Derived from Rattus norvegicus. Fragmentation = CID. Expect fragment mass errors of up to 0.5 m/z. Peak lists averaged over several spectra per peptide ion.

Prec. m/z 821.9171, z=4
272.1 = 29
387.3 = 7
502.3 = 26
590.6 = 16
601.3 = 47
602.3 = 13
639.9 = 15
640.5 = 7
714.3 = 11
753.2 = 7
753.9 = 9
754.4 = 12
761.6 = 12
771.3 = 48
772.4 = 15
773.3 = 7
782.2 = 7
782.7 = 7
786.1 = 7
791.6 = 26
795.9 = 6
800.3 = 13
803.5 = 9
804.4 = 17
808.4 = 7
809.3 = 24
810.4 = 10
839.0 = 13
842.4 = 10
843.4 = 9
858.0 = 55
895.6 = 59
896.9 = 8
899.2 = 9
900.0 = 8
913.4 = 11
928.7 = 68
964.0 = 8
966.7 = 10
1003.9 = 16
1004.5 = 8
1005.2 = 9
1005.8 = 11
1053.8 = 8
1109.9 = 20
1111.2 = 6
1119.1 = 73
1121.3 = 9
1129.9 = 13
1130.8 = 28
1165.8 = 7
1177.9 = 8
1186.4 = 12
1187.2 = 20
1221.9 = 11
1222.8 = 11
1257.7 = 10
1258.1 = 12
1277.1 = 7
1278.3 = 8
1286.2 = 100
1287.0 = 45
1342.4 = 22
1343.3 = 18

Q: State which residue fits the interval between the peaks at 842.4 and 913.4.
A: A gap of 71.0 fits alanine (A), residue mass 71.0.

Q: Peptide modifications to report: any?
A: Yes, specifically oxidation on M19.

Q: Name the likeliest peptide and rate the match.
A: EREPELAQLLVDQIYENAM[+15.9949]IAAGLVDDPR, 0.99

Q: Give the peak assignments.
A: 272.1 -> y2; 502.3 -> y4; 590.6 -> b10++; 601.3 -> y5; 602.3 -> y5 13C; 639.9 -> b11++; 714.3 -> y6; 754.4 -> b6; 761.6 -> b13++; 771.3 -> y7; 772.4 -> y7 13C; 808.4 -> b7-NH3; 842.4 -> y8; 913.4 -> y9; 964.0 -> b16++; 1003.9 -> y18++; 1053.8 -> y19++; 1109.9 -> y20++; 1129.9 -> b19++; 1186.4 -> b20++; 1277.1 -> b23-H2O++; 1286.2 -> b23++